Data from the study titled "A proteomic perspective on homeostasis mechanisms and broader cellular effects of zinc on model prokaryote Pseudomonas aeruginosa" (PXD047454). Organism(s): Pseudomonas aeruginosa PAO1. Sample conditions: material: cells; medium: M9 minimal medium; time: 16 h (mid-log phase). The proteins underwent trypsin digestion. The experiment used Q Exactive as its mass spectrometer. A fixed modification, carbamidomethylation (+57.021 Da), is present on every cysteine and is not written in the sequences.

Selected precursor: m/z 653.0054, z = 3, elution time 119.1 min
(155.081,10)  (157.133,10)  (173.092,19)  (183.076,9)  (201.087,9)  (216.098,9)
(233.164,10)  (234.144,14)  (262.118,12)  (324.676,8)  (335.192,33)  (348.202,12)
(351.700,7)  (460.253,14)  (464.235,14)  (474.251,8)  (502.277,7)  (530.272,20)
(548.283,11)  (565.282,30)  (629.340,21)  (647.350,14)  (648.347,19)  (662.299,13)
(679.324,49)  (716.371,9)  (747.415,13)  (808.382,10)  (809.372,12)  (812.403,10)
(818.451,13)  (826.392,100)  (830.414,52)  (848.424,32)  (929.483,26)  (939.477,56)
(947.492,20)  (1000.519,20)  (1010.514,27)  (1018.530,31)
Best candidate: EAPLHVSNVAIFNTETSK
Estimated confidence: 0.99
Lower-ranked matches: none close
Elemental formula: C86H137N23O29
Monoisotopic mass: 1955.9953 Da
Precursor mass error: -0.5 ppm
Matched intensity: 87%
Cleavages seen: 12 of 17
From protein: Large ribosomal subunit protein uL24 (rplX, Q9HWE6)
Species: Pseudomonas aeruginosa
Ions assigned:
173.09,a2
183.08,b2-H2O
201.09,b2
216.10,int. NT
234.14,y2
262.12,int. FN
335.19,y3
348.20,int. PLH
464.24,y4
474.25,b9 2+
530.27,b5-H2O
548.28,b5
565.28,y5
629.34,b6-H2O
647.35,b6
648.35,int. PLHVSN
662.30,y6-NH3
679.32,y6
716.37,b7-H2O
808.38,y7-H2O
809.37,y7-NH3
826.39,y7
830.41,b8-H2O
848.42,b8
929.48,b9-H2O
939.48,y8
947.49,b9
1000.52,b10-H2O
1010.51,y9
1018.53,b10